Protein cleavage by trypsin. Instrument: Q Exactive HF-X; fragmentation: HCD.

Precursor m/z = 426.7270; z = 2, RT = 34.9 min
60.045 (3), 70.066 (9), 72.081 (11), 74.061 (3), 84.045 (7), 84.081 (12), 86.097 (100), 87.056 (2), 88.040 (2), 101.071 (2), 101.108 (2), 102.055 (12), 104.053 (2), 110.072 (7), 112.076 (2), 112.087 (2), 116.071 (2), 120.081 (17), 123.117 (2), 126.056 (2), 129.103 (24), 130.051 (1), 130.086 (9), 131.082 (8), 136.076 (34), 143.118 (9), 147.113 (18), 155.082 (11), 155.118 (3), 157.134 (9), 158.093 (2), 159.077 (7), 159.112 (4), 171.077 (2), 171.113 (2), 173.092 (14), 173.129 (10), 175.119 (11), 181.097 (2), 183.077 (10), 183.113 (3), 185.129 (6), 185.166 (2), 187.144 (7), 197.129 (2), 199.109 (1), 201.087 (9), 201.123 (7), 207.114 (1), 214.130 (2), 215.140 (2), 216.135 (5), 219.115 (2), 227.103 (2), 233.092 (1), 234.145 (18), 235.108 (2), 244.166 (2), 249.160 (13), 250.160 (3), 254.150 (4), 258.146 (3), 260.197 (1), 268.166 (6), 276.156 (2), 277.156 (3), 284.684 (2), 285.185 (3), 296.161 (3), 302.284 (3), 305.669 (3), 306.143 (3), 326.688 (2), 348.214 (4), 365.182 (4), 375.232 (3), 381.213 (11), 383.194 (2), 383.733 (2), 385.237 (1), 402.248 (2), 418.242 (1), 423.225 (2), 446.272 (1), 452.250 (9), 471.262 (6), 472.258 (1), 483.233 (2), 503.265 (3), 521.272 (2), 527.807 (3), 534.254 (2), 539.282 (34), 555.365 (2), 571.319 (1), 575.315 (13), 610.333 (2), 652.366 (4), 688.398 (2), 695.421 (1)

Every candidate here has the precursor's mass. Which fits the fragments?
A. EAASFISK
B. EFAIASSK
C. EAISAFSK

Candidate C: EAISAFSK. Matching the b and y ions to the spectrum gives 5 for A, 2 for B and 8 for C.

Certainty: 0.99
Assignments:
  147.113 y1
  234.145 y2
  381.213 y3
  452.250 y4
  539.282 y5
  652.366 y6
  326.688 y6 2+
  201.087 b2
  129.103 y1-H2O
  130.086 y1-NH3
  216.135 y2-H2O
  521.272 y5-H2O
  183.077 b2-H2O
  296.161 b3-H2O
  383.194 b4-H2O
  102.055 a1
  173.092 a2
  131.082 SA-CO internal
  157.134 AI-CO internal
  159.077 SA internal
  173.129 IS-CO internal
  183.113 IS-H2O internal
  185.129 AI internal
  201.123 IS internal
  207.114 FS-CO internal
  219.115 AF internal
  235.108 FS internal
  306.143 SAF internal
  60.045 immonium S
  84.045 immonium E-H2O
  84.081 immonium K-NH3
  86.097 immonium L/I
  101.108 immonium K
  120.081 immonium F